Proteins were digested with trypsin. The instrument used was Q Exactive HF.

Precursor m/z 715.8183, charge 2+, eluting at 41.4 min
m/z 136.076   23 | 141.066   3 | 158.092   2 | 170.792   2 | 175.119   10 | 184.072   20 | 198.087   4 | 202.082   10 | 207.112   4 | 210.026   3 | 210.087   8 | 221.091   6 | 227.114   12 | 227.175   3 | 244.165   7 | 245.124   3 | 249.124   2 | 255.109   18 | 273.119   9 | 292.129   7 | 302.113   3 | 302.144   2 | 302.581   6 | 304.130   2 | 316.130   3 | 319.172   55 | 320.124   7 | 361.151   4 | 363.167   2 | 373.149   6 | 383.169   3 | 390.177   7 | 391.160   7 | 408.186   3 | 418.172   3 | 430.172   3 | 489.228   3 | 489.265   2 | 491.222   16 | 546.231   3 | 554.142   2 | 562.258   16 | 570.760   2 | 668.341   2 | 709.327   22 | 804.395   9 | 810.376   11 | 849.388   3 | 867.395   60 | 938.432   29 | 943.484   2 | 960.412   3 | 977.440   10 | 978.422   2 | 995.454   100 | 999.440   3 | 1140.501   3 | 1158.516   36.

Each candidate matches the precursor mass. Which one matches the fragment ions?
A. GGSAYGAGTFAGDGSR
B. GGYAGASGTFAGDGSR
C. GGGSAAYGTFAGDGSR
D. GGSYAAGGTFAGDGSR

(A)

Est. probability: 99%
What each peak is: 995.45 (y11); 867.40 (y9); 319.17 (y3); 1158.52 (y12); 938.43 (y10); 136.08 (imm Y); 709.33 (y7); 184.07 (b3-H2O); 255.11 (b4-H2O); 491.22 (y5); 562.26 (y6); 810.38 (y8); 977.44 (y11-H2O); 202.08 (b3); 175.12 (y1); 273.12 (b4); 292.13 (internal-AYG); 391.16 (internal-FAGD); 221.09 (internal-YG); 418.17 (b5-H2O); 849.39 (y9-H2O); 546.23 (b7-H2O); 1140.50 (y12-H2O); 245.12 (y2-NH3); 489.23 (y11-H2O(2+)); 363.17 (internal-AYGA); 249.12 (internal-TF); 302.14 (y3-NH3); 978.42 (y11-NH3); 570.76 (y12-H2O(2+)); 158.09 (y1-NH3)